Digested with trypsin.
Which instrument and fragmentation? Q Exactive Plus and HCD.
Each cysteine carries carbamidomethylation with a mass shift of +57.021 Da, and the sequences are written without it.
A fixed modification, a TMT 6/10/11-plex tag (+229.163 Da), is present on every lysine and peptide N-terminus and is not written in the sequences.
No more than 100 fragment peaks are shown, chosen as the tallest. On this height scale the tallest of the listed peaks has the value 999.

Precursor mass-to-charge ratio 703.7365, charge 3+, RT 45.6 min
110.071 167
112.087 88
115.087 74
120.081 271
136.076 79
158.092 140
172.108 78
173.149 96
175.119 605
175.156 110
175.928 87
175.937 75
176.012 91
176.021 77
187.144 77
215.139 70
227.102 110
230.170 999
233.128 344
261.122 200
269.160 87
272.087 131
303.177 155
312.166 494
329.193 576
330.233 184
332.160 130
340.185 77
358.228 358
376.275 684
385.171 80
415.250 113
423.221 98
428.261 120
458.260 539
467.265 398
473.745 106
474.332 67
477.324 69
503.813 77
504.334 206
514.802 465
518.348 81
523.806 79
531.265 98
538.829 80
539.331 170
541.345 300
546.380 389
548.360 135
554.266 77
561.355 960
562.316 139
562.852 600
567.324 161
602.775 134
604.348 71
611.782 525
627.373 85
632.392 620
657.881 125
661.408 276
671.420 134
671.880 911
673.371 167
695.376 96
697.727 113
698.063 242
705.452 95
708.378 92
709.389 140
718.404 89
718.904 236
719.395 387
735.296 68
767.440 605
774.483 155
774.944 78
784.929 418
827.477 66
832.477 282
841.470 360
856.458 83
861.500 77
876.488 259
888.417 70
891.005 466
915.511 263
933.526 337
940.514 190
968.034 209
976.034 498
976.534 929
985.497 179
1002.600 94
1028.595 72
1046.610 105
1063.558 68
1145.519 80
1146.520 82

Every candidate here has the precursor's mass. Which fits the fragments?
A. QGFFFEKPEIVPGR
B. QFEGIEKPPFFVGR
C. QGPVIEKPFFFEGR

A, which is QGFFFEKPEIVPGR. Number of matched b and y ions: 19 for A, 4 for B and 5 for C.

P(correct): 99%
Assignments:
175.12 y1
329.19 y3
428.26 y4
541.35 y5
767.44 y7
562.85 y8^2
627.37 y9^2
876.49 y13^2
358.23 b1
415.25 b2
562.32 b3
709.39 b4
856.46 b5
985.50 b6
671.88 b7^2
784.93 b9^2
841.47 b10^2
891.01 b11^2
968.03 b13^2
158.09 y1-NH3
312.17 y3-NH3
330.23 a1
697.73 precursor-H2O^3
698.06 precursor-NH3^3
340.19 internal-PEI
112.09 immonium R-NH3
120.08 immonium F
230.17 cleaved tag